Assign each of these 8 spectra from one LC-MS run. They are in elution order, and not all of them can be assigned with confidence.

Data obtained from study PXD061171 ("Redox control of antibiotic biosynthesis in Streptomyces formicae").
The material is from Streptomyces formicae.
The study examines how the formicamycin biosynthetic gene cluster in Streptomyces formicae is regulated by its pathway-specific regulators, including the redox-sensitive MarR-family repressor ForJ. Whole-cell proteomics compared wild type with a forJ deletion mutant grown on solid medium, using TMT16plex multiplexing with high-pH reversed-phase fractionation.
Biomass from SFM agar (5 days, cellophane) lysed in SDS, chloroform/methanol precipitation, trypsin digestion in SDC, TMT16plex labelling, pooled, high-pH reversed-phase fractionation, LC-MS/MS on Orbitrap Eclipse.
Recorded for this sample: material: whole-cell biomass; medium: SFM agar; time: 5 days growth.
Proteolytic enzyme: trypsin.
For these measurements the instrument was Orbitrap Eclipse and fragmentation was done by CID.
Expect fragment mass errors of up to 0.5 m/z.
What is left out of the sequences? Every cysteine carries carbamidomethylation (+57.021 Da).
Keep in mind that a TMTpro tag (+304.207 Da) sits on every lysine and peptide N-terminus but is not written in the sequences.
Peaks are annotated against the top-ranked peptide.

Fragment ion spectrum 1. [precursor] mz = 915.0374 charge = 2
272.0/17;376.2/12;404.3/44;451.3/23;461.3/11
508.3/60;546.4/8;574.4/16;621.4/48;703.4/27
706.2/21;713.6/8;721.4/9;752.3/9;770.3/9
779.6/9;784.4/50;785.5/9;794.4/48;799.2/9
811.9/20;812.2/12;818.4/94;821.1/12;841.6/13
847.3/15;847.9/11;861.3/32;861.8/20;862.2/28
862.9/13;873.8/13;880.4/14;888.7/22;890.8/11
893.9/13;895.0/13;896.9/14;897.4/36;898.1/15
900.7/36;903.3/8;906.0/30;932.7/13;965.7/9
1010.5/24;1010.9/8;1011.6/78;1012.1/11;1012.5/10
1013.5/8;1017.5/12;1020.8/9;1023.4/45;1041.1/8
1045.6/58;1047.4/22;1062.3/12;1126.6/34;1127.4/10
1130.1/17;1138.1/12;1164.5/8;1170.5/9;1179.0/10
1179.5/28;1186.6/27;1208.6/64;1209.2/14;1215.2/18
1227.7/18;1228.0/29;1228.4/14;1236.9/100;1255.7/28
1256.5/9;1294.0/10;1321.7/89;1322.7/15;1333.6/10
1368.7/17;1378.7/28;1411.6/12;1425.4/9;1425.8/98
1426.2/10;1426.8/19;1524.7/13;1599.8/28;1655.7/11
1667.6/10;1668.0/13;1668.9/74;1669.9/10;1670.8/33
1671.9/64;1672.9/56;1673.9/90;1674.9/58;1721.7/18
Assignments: 451.3 -> y1 +K, 508.3 -> y2 +G, 621.4 -> y3 +L, 784.4 -> y4 +Y, 897.4 -> y5 +L, 1011.6 -> y6 +N, 1126.6 -> y7 +D, 1255.7 -> y8 +E, 1368.7 -> y9 +L, 1425.8 -> y10 +G, 713.6 -> y10(2+), 404.3 -> b1 +V, 461.3 -> b2 +G, 574.4 -> b3 +L, 703.4 -> b4 +E, 818.4 -> b5 +D, 1045.6 -> b7 +NL, 1208.6 -> b8 +Y, 1321.7 -> b9 +L, 1378.7 -> b10 +G, 376.2 -> a1, 546.4 -> a3, 906.0 -> p-H2O(2+), 785.5 -> y4 M+1, 1127.4 -> y7 M+1, 1322.7 -> b9 M+1
Proposed peptide: VGLEDNLYLGK [99%]
Modifications: only the fixed ones | Precursor error: +0.6 ppm | Matched intensity: 39% | Bonds covered: 10 of 10 | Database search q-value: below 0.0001 | Taxon: Streptomyces formicae | Residues the ladder does not order: none

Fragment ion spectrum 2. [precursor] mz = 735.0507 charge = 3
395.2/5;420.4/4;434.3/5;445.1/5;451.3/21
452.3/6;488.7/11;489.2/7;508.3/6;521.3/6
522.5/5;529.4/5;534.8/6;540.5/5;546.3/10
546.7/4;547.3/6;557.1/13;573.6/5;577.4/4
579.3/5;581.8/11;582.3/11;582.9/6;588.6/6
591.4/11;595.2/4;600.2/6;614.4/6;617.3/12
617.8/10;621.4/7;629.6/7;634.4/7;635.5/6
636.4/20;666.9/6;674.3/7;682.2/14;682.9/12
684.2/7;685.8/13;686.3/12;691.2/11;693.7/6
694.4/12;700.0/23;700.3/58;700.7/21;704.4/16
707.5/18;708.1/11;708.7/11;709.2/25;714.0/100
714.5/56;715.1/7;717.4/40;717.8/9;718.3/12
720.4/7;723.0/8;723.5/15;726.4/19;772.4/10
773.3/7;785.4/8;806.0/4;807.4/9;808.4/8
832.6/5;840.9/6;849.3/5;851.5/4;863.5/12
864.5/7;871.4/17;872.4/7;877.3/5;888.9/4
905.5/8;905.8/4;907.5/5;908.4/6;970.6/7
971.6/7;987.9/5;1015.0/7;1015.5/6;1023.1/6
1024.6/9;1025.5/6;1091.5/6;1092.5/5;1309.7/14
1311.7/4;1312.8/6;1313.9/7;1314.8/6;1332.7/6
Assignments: 772.4 -> y6, 871.4 -> y7 +V, 970.6 -> y8 +V, 557.1 -> y10(2+) +AA, 614.4 -> y11(2+) +D, 434.3 -> b1 +E, 634.4 -> b3 +SI, 863.5 -> b5 +DN, 1091.5 -> b7 +ID, 581.8 -> b8(2+) +A, 617.8 -> b9(2+) +A, 1332.7 -> b10 +V, 1015.0 -> b16(2+), 1024.6 -> y9-NH3, 707.5 -> b11-H2O(2+), 864.5 -> b5 M+1, 872.4 -> y7 M+1, 1025.5 -> y9-NH3 M+1, 1092.5 -> b7 M+1
Proposed peptide: ESIDNIDAAVVHM[+15.9949]LAER [90%]
Modifications: oxidation on M13 | Precursor error: +1.2 ppm | Matched intensity: 15% | Bonds covered: 10 of 16 | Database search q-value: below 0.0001 | Residues the ladder does not order: S2-I3, D4-N5, H12-E16

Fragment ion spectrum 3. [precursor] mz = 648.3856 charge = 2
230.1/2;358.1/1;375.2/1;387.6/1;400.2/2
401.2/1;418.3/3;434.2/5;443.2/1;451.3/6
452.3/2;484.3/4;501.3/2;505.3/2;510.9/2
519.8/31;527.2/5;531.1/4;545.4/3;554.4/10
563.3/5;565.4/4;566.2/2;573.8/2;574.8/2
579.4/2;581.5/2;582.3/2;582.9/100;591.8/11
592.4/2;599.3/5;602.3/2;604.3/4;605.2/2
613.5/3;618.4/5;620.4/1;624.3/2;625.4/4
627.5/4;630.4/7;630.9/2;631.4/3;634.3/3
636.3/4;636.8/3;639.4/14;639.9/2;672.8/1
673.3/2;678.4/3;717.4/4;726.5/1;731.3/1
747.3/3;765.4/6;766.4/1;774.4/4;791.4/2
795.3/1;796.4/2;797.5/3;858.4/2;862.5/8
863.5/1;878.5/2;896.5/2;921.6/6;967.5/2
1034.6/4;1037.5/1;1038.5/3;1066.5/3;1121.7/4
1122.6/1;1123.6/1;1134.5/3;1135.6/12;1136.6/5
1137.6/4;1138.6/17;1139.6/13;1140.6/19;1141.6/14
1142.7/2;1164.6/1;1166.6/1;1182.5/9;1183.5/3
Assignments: 579.4 -> y5, 678.4 -> y6 +V, 791.4 -> y7 +I, 862.5 -> y8 +A, 434.2 -> b1 +E, 618.4 -> b3 +AI, 717.4 -> b4 +V, 921.6 -> b6 +GF, 1034.6 -> b7 +L, 1121.7 -> b8 +S, 639.4 -> p-H2O(2+), 863.5 -> y8 M+1, 1122.6 -> b8 M+1
Proposed peptide: EAIVGFLSR [90%]
Modifications: only the fixed ones | Precursor error: -0.3 ppm | Matched intensity: 12% | Bonds covered: 7 of 8 | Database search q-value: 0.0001 | Taxon: Streptomyces formicae | Residues the ladder does not order: G5-F6

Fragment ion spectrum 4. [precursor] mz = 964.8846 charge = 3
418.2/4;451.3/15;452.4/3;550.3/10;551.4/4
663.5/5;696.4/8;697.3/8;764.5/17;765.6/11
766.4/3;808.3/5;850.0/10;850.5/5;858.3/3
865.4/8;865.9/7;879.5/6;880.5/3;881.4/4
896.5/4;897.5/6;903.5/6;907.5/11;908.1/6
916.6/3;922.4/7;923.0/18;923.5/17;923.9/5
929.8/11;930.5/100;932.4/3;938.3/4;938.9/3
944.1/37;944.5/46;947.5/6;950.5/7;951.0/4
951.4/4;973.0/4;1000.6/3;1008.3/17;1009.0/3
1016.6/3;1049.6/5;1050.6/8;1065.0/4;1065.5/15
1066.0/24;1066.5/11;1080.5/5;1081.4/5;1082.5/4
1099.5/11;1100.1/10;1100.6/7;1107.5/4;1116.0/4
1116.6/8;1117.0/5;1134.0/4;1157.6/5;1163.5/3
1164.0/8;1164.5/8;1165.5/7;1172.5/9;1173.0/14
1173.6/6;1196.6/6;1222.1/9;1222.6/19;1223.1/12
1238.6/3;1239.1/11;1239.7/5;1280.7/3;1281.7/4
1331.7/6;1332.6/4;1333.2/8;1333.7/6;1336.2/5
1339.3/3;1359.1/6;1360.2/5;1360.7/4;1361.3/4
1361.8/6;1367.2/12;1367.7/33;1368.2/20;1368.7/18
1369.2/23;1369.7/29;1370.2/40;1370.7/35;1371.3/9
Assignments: 451.3 -> y1 +K, 550.3 -> y2 +V, 663.5 -> y3 +I, 764.5 -> y4 +T, 879.5 -> y5 +D, 1049.6 -> y7 +VA, 1099.5 -> y15(2+), 418.2 -> b1 +L, 696.4 -> b3 +YD, 896.5 -> b5 +AE, 1080.5 -> b7 +AI, 865.4 -> b10(2+) +TKD, 923.0 -> b11(2+) +D, 1065.5 -> b14(2+) +VAD, 1172.5 -> b16(2+) +TI, 1222.1 -> b17(2+) +V, 452.4 -> y1 M+1, 551.4 -> y2 M+1, 765.6 -> y4 M+1, 880.5 -> y5 M+1
Proposed peptide: LYDAEAITKDDVADTIVK [90%]
Modifications: only the fixed ones | Precursor error: +0.2 ppm | Matched intensity: 17% | Bonds covered: 11 of 17 | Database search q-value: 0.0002 | Taxon: Streptomyces formicae | Residues the ladder does not order: Y2-D3, A4-E5, A6-I7, T8-D10, V12-A13

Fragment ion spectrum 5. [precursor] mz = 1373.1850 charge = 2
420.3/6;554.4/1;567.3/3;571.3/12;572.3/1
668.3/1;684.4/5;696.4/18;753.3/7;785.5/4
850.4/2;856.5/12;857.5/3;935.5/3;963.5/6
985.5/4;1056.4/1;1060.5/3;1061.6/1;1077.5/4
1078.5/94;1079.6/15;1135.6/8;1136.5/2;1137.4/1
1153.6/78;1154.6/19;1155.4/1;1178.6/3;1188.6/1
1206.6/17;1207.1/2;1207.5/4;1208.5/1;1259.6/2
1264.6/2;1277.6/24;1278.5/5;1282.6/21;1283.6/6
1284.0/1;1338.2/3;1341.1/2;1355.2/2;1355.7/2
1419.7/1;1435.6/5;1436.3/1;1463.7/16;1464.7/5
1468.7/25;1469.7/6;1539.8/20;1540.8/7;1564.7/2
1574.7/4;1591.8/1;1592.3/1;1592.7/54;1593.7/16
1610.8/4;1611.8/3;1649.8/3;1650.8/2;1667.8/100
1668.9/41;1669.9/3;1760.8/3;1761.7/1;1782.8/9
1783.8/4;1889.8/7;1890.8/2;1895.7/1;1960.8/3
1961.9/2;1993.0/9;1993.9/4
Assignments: 571.3 -> y5, 684.4 -> y6 +L, 785.5 -> y7 +T, 856.5 -> y8 +A, 985.5 -> y9 +E, 1153.6 -> y11 +PA, 1282.6 -> y12 +E, 1468.7 -> y13 +W, 1539.8 -> y14 +A, 1610.8 -> y15 +A, 1667.8 -> y16 +G, 1782.8 -> y17 +D, 1993.0 -> y19 +PL, 420.3 -> b1 +D, 567.3 -> b2 +F, 696.4 -> b3 +E, 753.3 -> b4 +G, 850.4 -> b5 +P, 963.5 -> b6 +L, 1078.5 -> b7 +D, 1206.6 -> b9 +GA, 1277.6 -> b10 +A, 1463.7 -> b11 +W, 1592.7 -> b12 +E, 1760.8 -> b14 +PA, 1889.8 -> b15 +E, 1960.8 -> b16 +A, 1264.6 -> y12-H2O, 1649.8 -> y16-H2O, 1060.5 -> b7-H2O, 1259.6 -> b10-H2O, 1574.7 -> b12-H2O, 668.3 -> a3, 935.5 -> a6, 1178.6 -> a9, 1435.6 -> a11, 1564.7 -> a12, 572.3 -> y5 M+1, 857.5 -> y8 M+1, 1061.6 -> b7-H2O M+1, 1079.6 -> b7 M+1, 1154.6 -> y11 M+1, 1278.5 -> b10 M+1, 1283.6 -> y12 M+1, 1464.7 -> b11 M+1, 1469.7 -> y13 M+1, 1540.8 -> y14 M+1, 1611.8 -> y15 M+1, 1668.9 -> y16 M+1, 1761.7 -> b14 M+1, 1783.8 -> y17 M+1, 1890.8 -> b15 M+1, 1961.9 -> b16 M+1, 1993.9 -> y19 M+1
Proposed peptide: DFEGPLDGAAWEPAEATLPEVAR [99%]
Modifications: only the fixed ones | Precursor error: -2.3 ppm | Matched intensity: 92% | Bonds covered: 17 of 22 | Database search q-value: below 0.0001 | Taxon: Streptomyces formicae | Residues the ladder does not order: P13-A14, P19-R23

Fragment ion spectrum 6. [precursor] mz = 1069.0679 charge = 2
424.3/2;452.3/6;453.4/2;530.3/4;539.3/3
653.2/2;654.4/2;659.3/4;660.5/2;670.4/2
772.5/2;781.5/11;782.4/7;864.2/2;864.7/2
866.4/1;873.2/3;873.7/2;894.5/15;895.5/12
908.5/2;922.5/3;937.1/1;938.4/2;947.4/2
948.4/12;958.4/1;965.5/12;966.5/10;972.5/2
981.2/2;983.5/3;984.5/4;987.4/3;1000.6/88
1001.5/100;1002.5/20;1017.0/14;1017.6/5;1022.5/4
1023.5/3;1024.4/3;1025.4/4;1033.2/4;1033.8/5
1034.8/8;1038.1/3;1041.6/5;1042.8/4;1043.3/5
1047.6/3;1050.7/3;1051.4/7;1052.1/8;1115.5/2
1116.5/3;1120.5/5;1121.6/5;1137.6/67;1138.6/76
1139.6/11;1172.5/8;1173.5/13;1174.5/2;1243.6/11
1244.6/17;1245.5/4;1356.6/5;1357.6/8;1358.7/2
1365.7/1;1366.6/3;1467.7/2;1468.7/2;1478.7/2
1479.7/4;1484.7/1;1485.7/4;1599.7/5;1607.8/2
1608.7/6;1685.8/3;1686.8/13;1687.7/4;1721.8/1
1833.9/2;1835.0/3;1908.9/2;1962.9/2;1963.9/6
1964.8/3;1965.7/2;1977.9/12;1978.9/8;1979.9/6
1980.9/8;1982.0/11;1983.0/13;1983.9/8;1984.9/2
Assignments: 530.3 -> y4, 659.3 -> y5 +E, 772.5 -> y6 +I, 1000.6 -> y8 +PM, 1115.5 -> y9 +D, 1172.5 -> y10 +G, 1243.6 -> y11 +A, 1356.6 -> y12 +I, 1685.8 -> y15 +SNQ, 452.3 -> b1 +F, 539.3 -> b2 +S, 781.5 -> b4 +NQ, 894.5 -> b5 +I, 965.5 -> b6 +A, 1022.5 -> b7 +G, 1137.6 -> b8 +D, 1365.7 -> b10 +PM, 1478.7 -> b11 +I, 1607.8 -> b12 +E, 1833.9 -> b14 +LI, 983.5 -> y8-NH3, 948.4 -> b6-NH3, 1120.5 -> b8-NH3, 424.3 -> a1, 453.4 -> b1 M+1, 660.5 -> y5 M+1, 782.4 -> b4 M+1, 1023.5 -> b7 M+1, 1835.0 -> b14 M+1
Proposed peptide: FSNQIAGDPMIELIER [65%]; else FSNQIAGDPMIELLER [30%]
Mass alone cannot separate the I and L versions.

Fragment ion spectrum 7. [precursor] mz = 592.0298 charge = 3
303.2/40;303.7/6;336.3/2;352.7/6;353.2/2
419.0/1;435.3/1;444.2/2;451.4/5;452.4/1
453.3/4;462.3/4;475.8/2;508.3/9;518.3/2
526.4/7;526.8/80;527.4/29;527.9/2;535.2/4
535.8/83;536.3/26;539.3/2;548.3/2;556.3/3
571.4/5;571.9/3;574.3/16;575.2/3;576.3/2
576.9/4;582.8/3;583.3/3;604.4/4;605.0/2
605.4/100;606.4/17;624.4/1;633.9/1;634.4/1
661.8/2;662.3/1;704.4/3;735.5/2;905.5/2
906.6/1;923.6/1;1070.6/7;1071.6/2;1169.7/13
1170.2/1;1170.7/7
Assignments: 451.4 -> y1 +K, 508.3 -> y2 +G, 605.4 -> y3 +P, 303.2 -> y3(2+), 704.4 -> y4 +V, 352.7 -> y4(2+), 735.5 -> b4, 923.6 -> b6 +TS, 462.3 -> b6(2+), 1070.6 -> b7 +F, 535.8 -> b7(2+), 1169.7 -> b8 +V, 604.4 -> b3-H2O, 905.5 -> b6-H2O, 453.3 -> b6-H2O(2+), 526.8 -> b7-H2O(2+), 452.4 -> y1 M+1, 606.4 -> y3 M+1, 906.6 -> b6-H2O M+1, 1071.6 -> b7 M+1
Proposed peptide: VAFLTSFVPGK [99%]
Modifications: only the fixed ones | Precursor error: -0.6 ppm | Matched intensity: 72% | Bonds covered: 6 of 10 | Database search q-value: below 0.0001 | Residues the ladder does not order: V1-L4, T5-S6

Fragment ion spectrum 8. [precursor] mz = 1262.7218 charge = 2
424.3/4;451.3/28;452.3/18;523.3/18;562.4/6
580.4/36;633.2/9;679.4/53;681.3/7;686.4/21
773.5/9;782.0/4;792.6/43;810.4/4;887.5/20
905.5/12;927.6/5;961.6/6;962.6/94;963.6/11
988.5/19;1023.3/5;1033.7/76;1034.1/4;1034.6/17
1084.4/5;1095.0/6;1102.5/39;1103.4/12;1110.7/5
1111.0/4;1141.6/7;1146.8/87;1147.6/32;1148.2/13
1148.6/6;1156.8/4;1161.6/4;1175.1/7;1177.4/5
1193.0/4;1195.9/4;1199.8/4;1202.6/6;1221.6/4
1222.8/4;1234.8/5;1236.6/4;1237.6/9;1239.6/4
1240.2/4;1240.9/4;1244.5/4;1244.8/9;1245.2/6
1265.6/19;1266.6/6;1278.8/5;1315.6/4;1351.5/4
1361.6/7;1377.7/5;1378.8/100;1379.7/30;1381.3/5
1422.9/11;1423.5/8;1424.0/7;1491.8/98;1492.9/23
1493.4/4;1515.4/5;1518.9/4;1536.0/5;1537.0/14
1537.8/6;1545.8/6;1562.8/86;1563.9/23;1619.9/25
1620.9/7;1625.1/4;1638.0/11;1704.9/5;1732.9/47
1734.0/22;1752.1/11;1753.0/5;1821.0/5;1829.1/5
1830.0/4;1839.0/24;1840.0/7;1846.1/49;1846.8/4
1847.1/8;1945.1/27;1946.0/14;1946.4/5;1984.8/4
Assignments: 451.3 -> y1 +K, 580.4 -> y2 +E, 679.4 -> y3 +V, 792.6 -> y4 +I, 905.5 -> y5 +L, 962.6 -> y6 +G, 1033.7 -> y7 +A, 1146.8 -> y8 +L, 1422.9 -> y10 +YI, 1537.0 -> y11 +N, 1638.0 -> y12 +T, 1752.1 -> y13 +N, 1839.0 -> y14 +S, 452.3 -> b1 +F, 523.3 -> b2 +A, 686.4 -> b3 +Y, 773.5 -> b4 +S, 887.5 -> b5 +N, 988.5 -> b6 +T, 1102.5 -> b7 +N, 1265.6 -> b8 +Y, 1378.8 -> b9 +I, 1491.8 -> b10 +L, 1562.8 -> b11 +A, 1619.9 -> b12 +G, 1732.9 -> b13 +L, 1846.1 -> b14 +I, 1945.1 -> b15 +V, 562.4 -> y2-H2O, 1518.9 -> y11-H2O, 1821.0 -> y14-H2O, 1545.8 -> b11-NH3, 1829.1 -> b14-NH3, 424.3 -> a1, 1237.6 -> a8, 1704.9 -> a13, 963.6 -> y6 M+1, 1103.4 -> b7 M+1, 1147.6 -> y8 M+1, 1266.6 -> b8 M+1, 1379.7 -> b9 M+1, 1492.9 -> b10 M+1, 1537.8 -> y11 M+1, 1563.9 -> b11 M+1, 1734.0 -> b13 M+1, 1753.0 -> y13 M+1, 1830.0 -> b14-NH3 M+1, 1840.0 -> y14 M+1, 1946.0 -> b15 M+1
Proposed peptide: FAYSNTNYILAGLIVEK [99%]
Modifications: only the fixed ones | Precursor error: +2.2 ppm | Matched intensity: 82% | Bonds covered: 16 of 16 | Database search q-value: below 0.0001 | Taxon: Streptomyces formicae | Residues the ladder does not order: none